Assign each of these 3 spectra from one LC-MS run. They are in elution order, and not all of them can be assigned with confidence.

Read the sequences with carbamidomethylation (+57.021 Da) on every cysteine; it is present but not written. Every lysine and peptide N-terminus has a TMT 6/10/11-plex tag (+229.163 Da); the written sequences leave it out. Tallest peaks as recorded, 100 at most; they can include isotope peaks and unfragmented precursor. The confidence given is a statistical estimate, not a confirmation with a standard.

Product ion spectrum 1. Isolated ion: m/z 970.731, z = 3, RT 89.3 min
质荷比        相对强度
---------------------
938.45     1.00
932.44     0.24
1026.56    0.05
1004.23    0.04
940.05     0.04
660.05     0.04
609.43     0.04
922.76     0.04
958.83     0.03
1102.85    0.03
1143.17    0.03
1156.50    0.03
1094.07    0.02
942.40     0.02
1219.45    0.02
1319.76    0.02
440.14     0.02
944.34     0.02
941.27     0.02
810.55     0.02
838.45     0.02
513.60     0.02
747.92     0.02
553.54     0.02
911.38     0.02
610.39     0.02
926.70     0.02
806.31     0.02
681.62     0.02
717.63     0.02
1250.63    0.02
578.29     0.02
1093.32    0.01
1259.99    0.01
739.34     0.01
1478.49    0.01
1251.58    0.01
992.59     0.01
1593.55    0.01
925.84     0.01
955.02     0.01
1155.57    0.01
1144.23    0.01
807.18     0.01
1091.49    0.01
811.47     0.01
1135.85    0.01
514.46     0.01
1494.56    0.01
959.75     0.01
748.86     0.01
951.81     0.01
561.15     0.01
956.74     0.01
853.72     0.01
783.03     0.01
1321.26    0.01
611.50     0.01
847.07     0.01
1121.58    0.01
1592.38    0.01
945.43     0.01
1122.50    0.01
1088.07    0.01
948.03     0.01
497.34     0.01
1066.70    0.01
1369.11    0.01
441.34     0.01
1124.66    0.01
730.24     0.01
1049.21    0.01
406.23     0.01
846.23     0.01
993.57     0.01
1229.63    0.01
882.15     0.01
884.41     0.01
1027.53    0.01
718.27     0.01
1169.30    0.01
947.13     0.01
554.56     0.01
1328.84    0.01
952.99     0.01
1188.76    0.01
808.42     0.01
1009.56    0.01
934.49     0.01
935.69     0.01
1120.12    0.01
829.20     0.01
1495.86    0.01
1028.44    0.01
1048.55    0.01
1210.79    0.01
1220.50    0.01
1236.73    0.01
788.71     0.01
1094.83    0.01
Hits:
1. YTDQS(+79.97)GEEEEDYESEEQLQHR 90%
2. YT(+79.97)DQSGEEEEDYESEEQLQHR 5%
Modified residues: phosphorylation on S5; Cleavages seen: 6 of 20; Organism: Mus musculus
Peak labels, assuming the first: 440.14 [y3 +QHR], 1026.56 [y8], 660.05 [y10^2 +YE], 1004.23 [y16^2], 609.43 [b3 +YTD], 1219.45 [b8], 1102.85 [y18-98^2], 944.34 [b6-17], 1319.76 [b20-98^2], 938.45 [prec-98^3], 610.39 [b3+i], 945.43 [b6-17+i], 1027.53 [y8+i], 1220.50 [b8+i]

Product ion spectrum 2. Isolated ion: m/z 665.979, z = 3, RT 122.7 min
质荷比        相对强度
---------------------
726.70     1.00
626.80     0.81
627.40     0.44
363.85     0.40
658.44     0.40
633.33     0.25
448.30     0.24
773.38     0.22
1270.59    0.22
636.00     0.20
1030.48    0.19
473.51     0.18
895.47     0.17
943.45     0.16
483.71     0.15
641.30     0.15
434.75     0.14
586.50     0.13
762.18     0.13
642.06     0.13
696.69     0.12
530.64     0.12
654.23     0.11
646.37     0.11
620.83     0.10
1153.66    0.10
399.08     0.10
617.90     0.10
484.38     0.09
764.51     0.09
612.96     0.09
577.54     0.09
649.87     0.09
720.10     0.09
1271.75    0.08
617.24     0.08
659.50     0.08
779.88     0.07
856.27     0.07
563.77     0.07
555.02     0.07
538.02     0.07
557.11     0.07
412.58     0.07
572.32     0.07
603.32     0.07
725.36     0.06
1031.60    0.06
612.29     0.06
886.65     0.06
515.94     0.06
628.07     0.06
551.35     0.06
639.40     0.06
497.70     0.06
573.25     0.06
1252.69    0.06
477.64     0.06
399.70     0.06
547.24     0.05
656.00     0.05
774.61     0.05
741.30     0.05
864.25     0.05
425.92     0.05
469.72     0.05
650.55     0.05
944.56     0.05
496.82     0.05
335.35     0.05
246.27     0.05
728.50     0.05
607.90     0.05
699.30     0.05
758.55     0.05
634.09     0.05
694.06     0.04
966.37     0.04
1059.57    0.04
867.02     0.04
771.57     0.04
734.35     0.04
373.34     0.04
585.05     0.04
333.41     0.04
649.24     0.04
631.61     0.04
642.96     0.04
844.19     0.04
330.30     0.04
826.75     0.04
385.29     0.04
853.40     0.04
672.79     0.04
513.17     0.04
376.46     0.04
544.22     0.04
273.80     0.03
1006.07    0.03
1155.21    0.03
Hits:
1. DSAS(+79.97)PGAASGLDPLDSAR 85%
2. DS(+79.97)ASPGAASGLDPLDSAR 15%
Modified residues: phosphorylation on S4; Cleavages seen: 7 of 17; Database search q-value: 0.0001; Organism: Mus musculus
Peak labels, assuming the first: 246.27 [y2 +AR], 448.30 [y4 +DS], 658.44 [y6 +PL], 773.38 [y7 +D], 943.45 [y9 +GL], 1030.48 [y10 +S], 515.94 [y10^2], 551.35 [y11^2 +A], 895.47 [b7], 966.37 [b8 +A], 641.30 [y6-17], 572.32 [b4-98], 363.85 [b6-98^2], 620.83 [b12-98^2], 633.33 [prec-98^3], 659.50 [y6+i], 944.56 [y9+i], 1031.60 [y10+i]

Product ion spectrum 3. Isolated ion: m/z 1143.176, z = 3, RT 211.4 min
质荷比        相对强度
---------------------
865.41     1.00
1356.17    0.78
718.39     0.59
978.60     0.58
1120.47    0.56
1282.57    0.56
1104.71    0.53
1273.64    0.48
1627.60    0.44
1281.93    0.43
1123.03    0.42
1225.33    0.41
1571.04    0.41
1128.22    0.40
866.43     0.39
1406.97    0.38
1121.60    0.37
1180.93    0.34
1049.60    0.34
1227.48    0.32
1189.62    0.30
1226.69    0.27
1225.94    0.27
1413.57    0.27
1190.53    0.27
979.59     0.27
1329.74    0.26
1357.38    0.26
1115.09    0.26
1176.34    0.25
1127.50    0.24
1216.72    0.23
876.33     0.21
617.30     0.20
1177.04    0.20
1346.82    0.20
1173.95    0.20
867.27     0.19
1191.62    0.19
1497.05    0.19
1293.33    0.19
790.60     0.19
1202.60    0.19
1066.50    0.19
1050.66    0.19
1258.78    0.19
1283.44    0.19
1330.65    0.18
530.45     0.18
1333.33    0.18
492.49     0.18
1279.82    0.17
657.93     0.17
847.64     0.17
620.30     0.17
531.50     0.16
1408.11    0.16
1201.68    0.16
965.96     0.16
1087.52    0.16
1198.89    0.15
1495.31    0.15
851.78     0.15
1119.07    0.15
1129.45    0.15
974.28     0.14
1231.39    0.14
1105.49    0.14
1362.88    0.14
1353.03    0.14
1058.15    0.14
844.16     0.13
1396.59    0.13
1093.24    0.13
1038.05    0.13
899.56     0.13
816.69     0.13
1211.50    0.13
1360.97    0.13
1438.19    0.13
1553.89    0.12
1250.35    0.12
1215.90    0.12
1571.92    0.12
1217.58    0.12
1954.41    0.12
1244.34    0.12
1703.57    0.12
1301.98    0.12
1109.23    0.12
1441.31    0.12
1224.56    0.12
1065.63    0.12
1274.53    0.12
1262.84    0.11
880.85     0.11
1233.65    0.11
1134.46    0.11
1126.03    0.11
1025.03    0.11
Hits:
1. VYQTS(+79.97)PTDEDEEDDESSAAALFTSELLR 55%
2. VYQTSPTDEDEEDDES(+79.97)SAAALFTSELLR 20%
3. VYQTSPTDEDEEDDESS(+79.97)AAALFTSELLR 10%
4. VYQT(+79.97)SPTDEDEEDDESSAAALFTSELLR 10%
Organism: Mus musculus
Peak labels, assuming the first: 530.45 [y4], 617.30 [y5 +S], 718.39 [y6 +T], 865.41 [y7 +F], 978.60 [y8 +L], 1049.60 [y9 +A], 1120.47 [y10 +A], 620.30 [b3 +VYQ], 1201.68 [b8], 1703.57 [b12], 1119.07 [b17^2], 1225.33 [b20^2 +AAA], 1281.93 [b21^2 +L], 1571.04 [b26^2], 1627.60 [b27^2 +L], 1066.50 [b16-18^2], 1180.93 [b19-18^2], 866.43 [y7+i], 979.59 [y8+i], 1050.66 [y9+i], 1121.60 [y10+i]

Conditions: The sample was prepared from Mus musculus. Recorded for this sample: material: striatum; treatment: L-DOPA; extract: phosphopeptide enrichment (Fe-NTA). Enzyme: trypsin. Instrument: Orbitrap Fusion; fragmentation: CID. Fragment masses are of low resolution, good to about 0.5 m/z.